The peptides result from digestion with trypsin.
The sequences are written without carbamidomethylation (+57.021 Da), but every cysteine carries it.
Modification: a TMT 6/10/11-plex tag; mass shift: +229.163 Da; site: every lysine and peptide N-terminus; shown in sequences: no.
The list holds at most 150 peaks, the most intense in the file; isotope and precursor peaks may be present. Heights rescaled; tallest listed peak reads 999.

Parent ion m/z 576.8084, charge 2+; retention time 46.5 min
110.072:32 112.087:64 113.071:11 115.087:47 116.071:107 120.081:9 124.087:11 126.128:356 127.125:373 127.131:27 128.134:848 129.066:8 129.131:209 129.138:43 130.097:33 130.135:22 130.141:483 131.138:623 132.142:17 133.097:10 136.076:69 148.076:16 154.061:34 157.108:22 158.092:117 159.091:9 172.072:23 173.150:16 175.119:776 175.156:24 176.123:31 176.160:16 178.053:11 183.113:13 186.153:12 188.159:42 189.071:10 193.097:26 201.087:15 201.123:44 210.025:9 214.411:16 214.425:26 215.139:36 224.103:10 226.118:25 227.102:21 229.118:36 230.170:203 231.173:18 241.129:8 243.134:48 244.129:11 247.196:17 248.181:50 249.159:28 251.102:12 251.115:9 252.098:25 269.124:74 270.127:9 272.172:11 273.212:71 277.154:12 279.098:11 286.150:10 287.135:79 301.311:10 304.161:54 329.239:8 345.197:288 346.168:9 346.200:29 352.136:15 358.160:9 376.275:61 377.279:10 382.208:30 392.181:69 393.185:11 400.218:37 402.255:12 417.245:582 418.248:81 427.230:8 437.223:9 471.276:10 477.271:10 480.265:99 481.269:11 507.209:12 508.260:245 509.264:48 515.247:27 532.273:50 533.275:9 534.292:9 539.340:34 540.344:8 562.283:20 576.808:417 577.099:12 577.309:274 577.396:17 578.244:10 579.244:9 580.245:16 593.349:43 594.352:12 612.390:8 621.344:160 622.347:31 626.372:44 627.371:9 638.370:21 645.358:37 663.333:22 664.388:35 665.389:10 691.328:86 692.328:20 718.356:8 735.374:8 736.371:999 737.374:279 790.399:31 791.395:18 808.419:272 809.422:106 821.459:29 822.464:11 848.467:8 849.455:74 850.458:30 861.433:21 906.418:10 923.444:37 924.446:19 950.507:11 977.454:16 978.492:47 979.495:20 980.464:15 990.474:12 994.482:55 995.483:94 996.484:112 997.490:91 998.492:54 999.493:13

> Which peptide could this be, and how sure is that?
#1 DYLDIER | 99%

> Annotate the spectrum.
736.371 → b4
128.134 → tag reporter
175.119 → y1
131.138 → tag reporter
417.245 → y3
130.141 → tag reporter
576.808 → p^2+
127.125 → tag reporter
126.128 → tag reporter
345.197 → b1
737.374 → b4 isotope
577.309 → p^2+ isotope
808.419 → y6
508.260 → b2
129.131 → tag reporter
230.170 → whole tag
621.344 → b3
158.092 → y1-NH3
809.422 → y6 isotope
480.265 → a2
418.248 → y3 isotope
287.135 → y2-NH3
849.455 → b5
136.076 → imm(Y)
392.181 → YLD internal
112.087 → imm(R-NH3)
304.161 → y2
532.273 → y4
509.264 → b2 isotope
243.134 → IE internal
978.492 → b6
201.123 → LD-CO internal
593.349 → a3
129.138 → tag reporter
645.358 → y5
400.218 → y3-NH3
229.118 → LD internal
215.139 → IE-CO internal
622.347 → b3 isotope
176.123 → y1 isotope
850.458 → b5 isotope
346.200 → b1 isotope
821.459 → a5
249.159 → YL-CO internal
515.247 → y4-NH3
127.131 → tag reporter
157.108 → y1-H2O
130.135 → tag reporter
979.495 → b6 isotope
231.173 → whole tag isotope
132.142 → tag reporter isotope
277.154 → YL internal
594.352 → a3 isotope
950.507 → a6
393.185 → YLD internal isotope
822.464 → a5 isotope
481.269 → a2 isotope
286.150 → y2-H2O
533.275 → y4 isotope
358.160 → DIE internal
718.356 → b4-H2O
Probable second peptide in the scan: TACEVAEISYK (3+, m/z 576.98): y1 376.275, b2 402.255, y2 539.340, b3 562.283, y3 626.372, b4 691.328, b5 790.399, b6 861.433, b7 990.474